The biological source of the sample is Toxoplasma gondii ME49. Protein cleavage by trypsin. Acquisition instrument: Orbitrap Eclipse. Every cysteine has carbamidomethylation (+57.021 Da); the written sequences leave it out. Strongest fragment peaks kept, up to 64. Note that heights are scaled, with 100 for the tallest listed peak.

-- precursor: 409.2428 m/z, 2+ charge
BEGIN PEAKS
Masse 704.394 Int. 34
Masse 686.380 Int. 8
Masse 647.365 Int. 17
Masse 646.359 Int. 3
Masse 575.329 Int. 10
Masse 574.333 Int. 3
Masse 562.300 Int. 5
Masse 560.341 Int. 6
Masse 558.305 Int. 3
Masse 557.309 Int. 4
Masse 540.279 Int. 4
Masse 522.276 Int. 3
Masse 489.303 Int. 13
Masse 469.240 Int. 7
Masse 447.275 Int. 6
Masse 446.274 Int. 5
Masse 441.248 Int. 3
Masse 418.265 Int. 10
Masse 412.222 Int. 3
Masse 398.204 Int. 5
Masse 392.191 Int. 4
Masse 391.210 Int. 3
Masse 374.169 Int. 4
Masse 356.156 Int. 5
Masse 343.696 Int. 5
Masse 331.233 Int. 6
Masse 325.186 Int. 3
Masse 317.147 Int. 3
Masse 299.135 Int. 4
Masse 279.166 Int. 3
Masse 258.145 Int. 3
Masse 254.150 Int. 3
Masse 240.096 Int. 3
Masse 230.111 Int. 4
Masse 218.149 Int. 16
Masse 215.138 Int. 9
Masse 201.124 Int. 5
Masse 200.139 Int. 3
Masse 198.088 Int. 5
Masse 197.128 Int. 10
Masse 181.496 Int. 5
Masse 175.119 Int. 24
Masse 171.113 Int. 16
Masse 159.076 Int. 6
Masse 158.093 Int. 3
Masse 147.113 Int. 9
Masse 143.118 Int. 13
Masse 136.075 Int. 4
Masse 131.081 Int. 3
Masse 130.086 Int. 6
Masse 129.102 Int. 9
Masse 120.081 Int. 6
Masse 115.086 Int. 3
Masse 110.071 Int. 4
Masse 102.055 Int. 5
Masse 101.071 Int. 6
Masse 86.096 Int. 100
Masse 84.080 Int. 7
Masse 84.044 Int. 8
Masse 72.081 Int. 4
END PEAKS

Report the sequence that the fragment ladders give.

At charge 2+, a precursor m/z of 409.2428 gives a neutral mass of 816.471 Da.

y ions, from the C-terminus, starting at water plus a proton (19.018):
y1 147.113: +128.095 = K
y2 218.149: +71.036 = A
y3 331.233: +113.084 = L/I
y4 418.265: +87.032 = S
y5 489.303: +71.038 = A
y6 560.341: +71.038 = A
y7 647.365: +87.024 = S
y8 704.394: +57.029 = G
Taking the last y ion from MH+ leaves 113.08 = L/I

In the b series, reading runs from the N-terminus and begins at a proton (1.007):
b2 171.113: +170.106 = perhaps A + V, or G + L/I (order unknown)
b3 258.145: +87.032 = S

LGSAASIAK matches; calculated mass 816.471 Da. Note that the steps do not separate L from I.

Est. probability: 0.99
Annotation: y1 at 147.113; y2 at 218.149; y3 at 331.233; y4 at 418.265; y5 at 489.303; y6 at 560.341; y7 at 647.365; y8 at 704.394; b2 at 171.113; b3 at 258.145; y1-18 at 129.102; y1-17 at 130.086; y2-18 at 200.139; y2-17 at 201.124; y8-18 at 686.380; y8-18^2 at 343.696; b6-18 at 469.240; a2 at 143.118; int SA-28 at 131.081; int SA at 159.076; int SAA at 230.111; int SAAS at 317.147; Imm-K-17 at 84.080; Imm-L/I at 86.096